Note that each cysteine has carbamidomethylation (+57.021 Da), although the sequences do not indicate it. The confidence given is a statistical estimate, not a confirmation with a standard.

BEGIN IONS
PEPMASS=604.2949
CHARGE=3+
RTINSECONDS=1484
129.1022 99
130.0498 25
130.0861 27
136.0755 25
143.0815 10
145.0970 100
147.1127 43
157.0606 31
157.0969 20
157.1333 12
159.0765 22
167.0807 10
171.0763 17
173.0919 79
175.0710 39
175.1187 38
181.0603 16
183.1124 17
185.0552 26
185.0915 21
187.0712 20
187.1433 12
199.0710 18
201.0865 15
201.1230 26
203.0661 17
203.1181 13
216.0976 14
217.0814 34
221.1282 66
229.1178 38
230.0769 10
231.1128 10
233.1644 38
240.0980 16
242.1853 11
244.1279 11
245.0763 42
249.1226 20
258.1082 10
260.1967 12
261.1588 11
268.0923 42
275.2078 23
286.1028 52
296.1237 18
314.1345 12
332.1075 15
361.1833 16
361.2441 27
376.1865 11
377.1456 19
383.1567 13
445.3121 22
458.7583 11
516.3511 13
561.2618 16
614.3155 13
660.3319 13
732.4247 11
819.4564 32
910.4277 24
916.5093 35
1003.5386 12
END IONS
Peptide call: DSTFLDESPSESAGLKK
ID confidence: 99%
Modifications: none; Elemental formula: C77H123N19O31; Calculated monoisotopic mass: 1809.8632 Da; Matched intensity: 33%; Source protein: Proton-coupled amino acid transporter 2 (SLC36A2, Q495M3); Observed mass: 1809.863 Da; Residues whose order the peaks leave open: D1-S2, T3-E7, E11-S12, G14-L15
Peak assignments: [(129.1022, "y1-H2O"), (130.0861, "y1-NH3"), (147.1127, "y1"), (175.0710, "a2"), (185.0552, "b2-H2O"), (203.0661, "b2"), (216.0976, "internal SAG"), (275.2078, "y2"), (286.1028, "b3-H2O"), (296.1237, "internal ESP-H2O"), (314.1345, "internal ESP"), (332.1075, "internal DES"), (376.1865, "internal FLD"), (445.3121, "y4"), (458.7583, "y9++"), (516.3511, "y5"), (732.4247, "y7"), (819.4564, "y8"), (916.5093, "y9"), (1003.5386, "y10")]

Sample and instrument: Species of origin: Homo sapiens. Sample details: material: urinary exosomes. The digest was prepared with trypsin. Note that fragmentation was by HCD.